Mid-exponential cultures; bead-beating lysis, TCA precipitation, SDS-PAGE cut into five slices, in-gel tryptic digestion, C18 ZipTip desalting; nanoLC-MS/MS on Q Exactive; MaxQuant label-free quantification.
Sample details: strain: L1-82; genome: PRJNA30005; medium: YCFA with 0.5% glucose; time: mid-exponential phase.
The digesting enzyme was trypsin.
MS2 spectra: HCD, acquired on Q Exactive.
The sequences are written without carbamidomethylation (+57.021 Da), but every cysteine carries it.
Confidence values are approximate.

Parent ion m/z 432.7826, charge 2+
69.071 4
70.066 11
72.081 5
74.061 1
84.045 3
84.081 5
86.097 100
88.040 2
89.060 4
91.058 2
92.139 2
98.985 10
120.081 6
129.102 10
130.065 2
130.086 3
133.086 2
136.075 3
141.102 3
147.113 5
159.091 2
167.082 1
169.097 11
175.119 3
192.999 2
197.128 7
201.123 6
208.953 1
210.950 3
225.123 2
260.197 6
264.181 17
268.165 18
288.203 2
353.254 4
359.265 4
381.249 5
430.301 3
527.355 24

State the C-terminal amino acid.
K, lysine.

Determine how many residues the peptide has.
Residues: 8.

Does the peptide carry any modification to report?
Yes. Mods: cyclisation to pyroglutamate on the N-terminus.

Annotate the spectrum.
L/I immonium 86.097, y5 527.355, internal-PAV 268.165, y5++ 264.181, internal-PA 169.097, P immonium 70.066, y1-H2O 129.102, a2 197.128, y2 260.197, V immonium 72.081, y1 147.113, K-NH3 immonium 84.081, internal-IPAV 381.249, y3 359.265, y4 430.301, y1-NH3 130.086, a1 84.045, internal-PA-CO 141.102, b2 225.123

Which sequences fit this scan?
(pyro)-QIIPAVIK, probability 99%

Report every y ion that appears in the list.
y1, y2, y3, y4 and y5.